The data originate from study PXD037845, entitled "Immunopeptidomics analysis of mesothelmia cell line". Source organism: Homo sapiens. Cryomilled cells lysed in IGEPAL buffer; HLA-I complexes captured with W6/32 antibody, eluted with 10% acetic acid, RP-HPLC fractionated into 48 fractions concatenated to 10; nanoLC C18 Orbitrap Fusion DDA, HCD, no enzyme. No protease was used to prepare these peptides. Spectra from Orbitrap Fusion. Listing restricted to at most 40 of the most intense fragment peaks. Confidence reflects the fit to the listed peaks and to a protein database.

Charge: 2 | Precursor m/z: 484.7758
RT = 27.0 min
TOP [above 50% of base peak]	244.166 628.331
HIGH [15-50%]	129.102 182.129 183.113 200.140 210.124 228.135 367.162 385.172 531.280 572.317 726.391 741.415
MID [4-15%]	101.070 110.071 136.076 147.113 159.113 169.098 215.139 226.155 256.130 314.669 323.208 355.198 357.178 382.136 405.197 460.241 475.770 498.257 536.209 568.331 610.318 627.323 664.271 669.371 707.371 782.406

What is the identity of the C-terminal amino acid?
K, lysine.

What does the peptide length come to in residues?
Length: 9 residues.

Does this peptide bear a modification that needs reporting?
Modifications to report: none.

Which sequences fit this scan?
1. QVIPASEPK | 0.99

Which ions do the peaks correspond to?
628.331 [y6] | 244.166 [y2] | 200.140 [a2] | 210.124 [b2-H2O] | 385.172 [internal-PASE] | 741.415 [y7] | 129.102 [y1-H2O] | 531.280 [y5] | 228.135 [b2] | 323.208 [b3-H2O] | 314.669 [y6++] | 226.155 [y2-H2O] | 460.241 [y4] | 256.130 [internal-PAS] | 147.113 [y1] | 169.098 [internal-PA] | 355.198 [y3-H2O] | 475.770 [p-H2O++] | 101.070 [a1] | 610.318 [y6-H2O] | 707.371 [b7-H2O]

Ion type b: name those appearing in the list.
b2.

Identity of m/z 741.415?
m/z 741.415, ion y7, the last 7 residues (IPASEPK), charge 1+.